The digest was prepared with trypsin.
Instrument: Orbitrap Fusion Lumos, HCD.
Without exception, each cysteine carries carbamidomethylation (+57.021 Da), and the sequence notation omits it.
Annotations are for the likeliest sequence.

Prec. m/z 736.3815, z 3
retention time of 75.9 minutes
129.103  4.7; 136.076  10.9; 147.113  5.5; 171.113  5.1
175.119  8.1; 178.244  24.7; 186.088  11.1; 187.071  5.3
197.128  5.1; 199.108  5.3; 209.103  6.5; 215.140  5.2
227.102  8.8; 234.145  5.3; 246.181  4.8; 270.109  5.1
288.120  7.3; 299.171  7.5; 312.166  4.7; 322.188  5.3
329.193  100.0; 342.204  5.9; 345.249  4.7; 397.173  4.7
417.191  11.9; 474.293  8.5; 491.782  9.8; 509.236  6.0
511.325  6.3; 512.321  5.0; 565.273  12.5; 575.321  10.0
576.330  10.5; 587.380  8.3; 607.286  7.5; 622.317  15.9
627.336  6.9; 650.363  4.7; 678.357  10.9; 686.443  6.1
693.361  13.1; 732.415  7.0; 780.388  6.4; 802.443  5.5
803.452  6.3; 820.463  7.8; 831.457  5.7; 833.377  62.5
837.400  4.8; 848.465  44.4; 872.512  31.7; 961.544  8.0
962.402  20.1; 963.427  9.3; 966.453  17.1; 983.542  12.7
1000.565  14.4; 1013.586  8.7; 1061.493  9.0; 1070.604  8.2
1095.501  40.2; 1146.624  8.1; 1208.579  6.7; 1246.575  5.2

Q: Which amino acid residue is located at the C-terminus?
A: Residue: arginine (R).

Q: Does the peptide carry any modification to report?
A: No, none.

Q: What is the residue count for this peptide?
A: The peptide is 20 residues long.

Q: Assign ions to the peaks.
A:
136.076 → immonium Y
171.113 → int. IG
175.119 → y1
186.088 → int. GQ
199.108 → int. EP-CO
209.103 → b2
227.102 → int. EP
270.109 → int. DPG
299.171 → int. IGQ
312.166 → y3-NH3
322.188 → b3
329.193 → y3
417.191 → y7(2+)
565.273 → b5
607.286 → y5
650.363 → a6
678.357 → b6
820.463 → a8
833.377 → y7
848.465 → b8
961.544 → b9
1000.565 → b10-H2O
1061.493 → y9
1146.624 → b11
1246.575 → y11

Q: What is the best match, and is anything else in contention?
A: {"AHLQDIGIIGQVEPEYDPGR": "probable, 90%"}
Further peaks fit a co-eluting peptide: LEEHLASGEEIQGEVIEVVK (3+), giving y1 147.113, y2 246.181, y3 345.249, y4 474.293, b4 509.236, y5 587.380, b5 622.317, y6 686.443, b6 693.361, b7 780.388, y8 872.512, b9 966.453, b10 1095.501, b11 1208.579